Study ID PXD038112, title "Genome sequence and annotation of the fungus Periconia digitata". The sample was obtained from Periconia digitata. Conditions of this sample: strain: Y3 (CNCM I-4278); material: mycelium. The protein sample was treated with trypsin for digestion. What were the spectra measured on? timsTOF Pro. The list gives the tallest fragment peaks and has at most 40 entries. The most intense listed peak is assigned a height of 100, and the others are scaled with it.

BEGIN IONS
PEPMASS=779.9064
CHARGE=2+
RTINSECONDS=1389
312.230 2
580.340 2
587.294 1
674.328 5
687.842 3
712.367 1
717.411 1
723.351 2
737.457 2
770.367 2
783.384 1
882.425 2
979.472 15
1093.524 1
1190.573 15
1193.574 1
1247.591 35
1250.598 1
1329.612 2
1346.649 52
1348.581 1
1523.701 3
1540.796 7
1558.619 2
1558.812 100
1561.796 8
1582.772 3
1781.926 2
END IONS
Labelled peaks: y9 = 882.425; y10 +P = 979.472; y11 +N = 1093.524; y12 +P = 1190.573; y13 +G = 1247.591; y14 +V = 1346.649; b3 +IVV = 312.230; b6 +GPN = 580.340; y14-NH3 = 1329.612; p = 1558.812
Leading candidate: IVVGPNPTGSTGFGQK
Chance of being right: 0.90
Mods: none
Elemental formula: C69H111N19O22
Precursor error: -10.8 ppm
Matched intensity: 83%
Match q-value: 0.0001
Species: Periconia digitata
Cleavage: one end was not made by the enzyme
Order not fixed by the main ion series: I1-V2, T8-K16